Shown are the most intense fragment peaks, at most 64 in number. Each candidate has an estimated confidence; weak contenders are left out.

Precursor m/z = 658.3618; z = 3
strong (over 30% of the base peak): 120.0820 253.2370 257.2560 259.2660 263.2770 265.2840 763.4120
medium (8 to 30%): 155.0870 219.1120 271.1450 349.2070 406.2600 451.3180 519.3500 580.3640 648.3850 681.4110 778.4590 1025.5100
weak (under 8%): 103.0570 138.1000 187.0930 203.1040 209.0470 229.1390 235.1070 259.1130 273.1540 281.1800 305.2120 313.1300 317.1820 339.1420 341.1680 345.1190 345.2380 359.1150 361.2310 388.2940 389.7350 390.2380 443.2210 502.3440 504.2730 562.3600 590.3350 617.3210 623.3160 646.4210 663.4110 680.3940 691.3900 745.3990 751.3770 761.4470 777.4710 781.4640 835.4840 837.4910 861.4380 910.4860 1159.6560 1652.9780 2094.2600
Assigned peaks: 451.3180 is y1, 580.3640 is y2, 681.4110 is y3, 778.4590 is y4, 389.7350 is y4++, 835.4840 is y5, 406.2600 is b1, 519.3500 is b2, 648.3850 is b3, 763.4120 is b4, 910.4860 is b5, 1025.5100 is b6, 562.3600 is y2-H2O, 663.4110 is y3-H2O, 761.4470 is y4-NH3, 745.3990 is b4-H2O, 120.0820 is Imm-F, 305.2120 is whole tag
Suggested sequence: [TMTpro]-TLEDFDLGPTEK[TMTpro] (very high, 99%)
Cleavages seen: 11 of 11
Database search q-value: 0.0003
Measured neutral mass: 1972.064 Da
Residues whose order the peaks leave open: none

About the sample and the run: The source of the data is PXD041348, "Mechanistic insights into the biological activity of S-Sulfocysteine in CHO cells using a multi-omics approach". Species sampled: Cricetulus griseus. Conditions of this sample: run type: fraction series; strain: CHO-K1 GS; material: cells; extract: tryptic peptides, high pH reversed-phase fraction; fraction: fraction 2. The protease here was trypsin. The peptides were measured on timsTOF Pro.